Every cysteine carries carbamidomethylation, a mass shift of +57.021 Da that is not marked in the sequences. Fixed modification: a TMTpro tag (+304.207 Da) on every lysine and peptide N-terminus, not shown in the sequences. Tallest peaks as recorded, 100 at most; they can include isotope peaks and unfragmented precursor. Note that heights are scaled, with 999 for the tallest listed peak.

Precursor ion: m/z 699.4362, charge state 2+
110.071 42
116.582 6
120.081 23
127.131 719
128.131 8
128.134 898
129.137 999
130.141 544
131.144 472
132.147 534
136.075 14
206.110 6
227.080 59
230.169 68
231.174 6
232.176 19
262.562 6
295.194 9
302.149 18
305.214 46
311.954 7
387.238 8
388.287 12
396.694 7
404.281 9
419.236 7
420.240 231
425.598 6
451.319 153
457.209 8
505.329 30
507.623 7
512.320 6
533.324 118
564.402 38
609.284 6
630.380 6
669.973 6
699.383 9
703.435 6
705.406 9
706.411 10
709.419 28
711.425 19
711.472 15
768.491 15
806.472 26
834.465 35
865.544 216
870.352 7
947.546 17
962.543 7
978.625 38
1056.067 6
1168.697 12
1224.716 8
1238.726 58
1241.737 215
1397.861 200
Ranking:
1. DIPGFIK (prob. 0.99)
Formula: C54[13C]14H110N10[15N]4O16
Calculated mass: 1396.8575 Da
Backbone bonds with an ion: 6 of 6
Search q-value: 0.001
Neutral mass: 1396.858 Da
Residues the ladder does not order: none
Annotated peaks:
m/z 451.319: y1
m/z 564.402: y2
m/z 711.472: y3
m/z 768.491: y4
m/z 865.544: y5
m/z 978.625: y6
m/z 420.240: b1
m/z 533.324: b2
m/z 630.380: b3
m/z 834.465: b5
m/z 947.546: b6
m/z 505.329: a2
m/z 806.472: a5
m/z 1397.861: p
m/z 302.149: int. PGF
m/z 120.081: Imm-F
m/z 305.214: cleaved tag
m/z 127.131: reporter ion
m/z 128.131: reporter ion
m/z 128.134: reporter ion
m/z 129.137: reporter ion
m/z 130.141: reporter ion
m/z 131.144: reporter ion
m/z 132.147: reporter ion

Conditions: Proteolysis was carried out with trypsin. Mass spectrometer used: Orbitrap Exploris 480. Fragments with a clear isotope pattern were recalculated as singly charged ions.